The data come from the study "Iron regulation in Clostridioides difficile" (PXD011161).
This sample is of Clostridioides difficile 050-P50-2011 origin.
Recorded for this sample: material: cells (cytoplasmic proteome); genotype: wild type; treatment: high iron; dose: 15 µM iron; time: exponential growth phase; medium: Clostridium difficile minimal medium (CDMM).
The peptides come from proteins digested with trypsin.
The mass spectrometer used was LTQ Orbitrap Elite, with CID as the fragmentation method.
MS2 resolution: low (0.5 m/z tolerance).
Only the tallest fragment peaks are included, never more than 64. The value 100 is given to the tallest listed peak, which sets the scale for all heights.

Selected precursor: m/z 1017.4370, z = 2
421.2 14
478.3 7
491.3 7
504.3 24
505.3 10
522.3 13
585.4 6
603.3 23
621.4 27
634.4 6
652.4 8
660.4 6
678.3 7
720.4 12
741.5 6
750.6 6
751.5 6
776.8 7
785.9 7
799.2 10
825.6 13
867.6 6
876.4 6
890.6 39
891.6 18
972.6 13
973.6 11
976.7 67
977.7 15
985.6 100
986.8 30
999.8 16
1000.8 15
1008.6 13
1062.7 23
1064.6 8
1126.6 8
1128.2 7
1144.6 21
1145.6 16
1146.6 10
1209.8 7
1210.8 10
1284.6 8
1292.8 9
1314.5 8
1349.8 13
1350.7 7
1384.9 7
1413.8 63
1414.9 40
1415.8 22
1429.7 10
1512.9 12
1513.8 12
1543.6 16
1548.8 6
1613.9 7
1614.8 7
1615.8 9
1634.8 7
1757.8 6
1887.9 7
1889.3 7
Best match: EN(-nh3)GHTVGFM(ox)GDGINDAAAMK 65%
Precursor neutral mass: 2032.859 Da
Fragment matches: [(421.2, "b4"), (491.3, "y5"), (504.3, "b5-H2O"), (522.3, "b5"), (603.3, "b6-H2O"), (621.4, "b6"), (660.4, "b7-H2O"), (678.3, "b7"), (720.4, "y7"), (825.6, "b8"), (890.6, "y9"), (891.6, "y9 M+1"), (972.6, "b9"), (1008.6, "prec-H2O++"), (1062.7, "y11"), (1126.6, "b11-H2O"), (1144.6, "b11"), (1145.6, "b11 M+1"), (1209.8, "y12"), (1413.8, "y14"), (1414.9, "y14 M+1"), (1512.9, "y15"), (1513.8, "y15 M+1"), (1613.9, "y16"), (1614.8, "b16")]